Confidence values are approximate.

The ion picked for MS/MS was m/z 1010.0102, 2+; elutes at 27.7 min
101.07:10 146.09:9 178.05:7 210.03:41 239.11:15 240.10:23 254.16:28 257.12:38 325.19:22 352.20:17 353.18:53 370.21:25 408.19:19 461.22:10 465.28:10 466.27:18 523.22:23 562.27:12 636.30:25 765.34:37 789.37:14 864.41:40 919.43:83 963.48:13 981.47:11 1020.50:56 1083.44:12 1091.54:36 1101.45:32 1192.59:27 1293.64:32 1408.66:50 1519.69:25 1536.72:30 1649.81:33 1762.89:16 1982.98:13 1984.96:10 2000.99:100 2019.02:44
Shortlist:
  QQILQDTTAGVVELDC[Carbamidomethyl]TK	99%
Chemical formula: C84H143N23O32S | Intensity explained: 60% | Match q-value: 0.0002 | Protein match: Peptidase S8 and S53 subtilisin kexin sedolisin, putative (ACA1_222700, L8GS49) | Location: 380-397 | Organism: Acanthamoeba castellanii | Measured neutral mass: 2018.006 Da | Order not shown by the fragments: C16-K18
Fragment matches:
- a(1), 101.07
- b(2)-H2O, 239.11
- b(2)-NH3, 240.10
- b(2), 257.12
- b(3)-H2O, 352.20
- b(3)-NH3, 353.18
- b(3), 370.21
- y(3), 408.19
- b(4)-H2O, 465.28
- b(4)-NH3, 466.27
- y(4), 523.22
- y(5), 636.30
- y(6), 765.34
- y(7), 864.41
- y(8), 963.48
- y(9), 1020.50
- y(10), 1091.54
- y(11), 1192.59
- y(12), 1293.64
- y(13), 1408.66
- y(14)-NH3, 1519.69
- y(14), 1536.72
- y(15), 1649.81
- y(16), 1762.89

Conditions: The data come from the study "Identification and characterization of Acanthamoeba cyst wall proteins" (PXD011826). Species: Acanthamoeba castellanii str. Neff. Proteomic identification of cyst wall proteins of Acanthamoeba castellanii from purified mature cyst walls. Biological replicates were digested in solution or in gel with trypsin or chymotrypsin and analysed by LC-MS/MS to identify lectin families. Sample details: strain: Neff; material: purified mature cyst walls. The enzyme used for digestion was trypsin.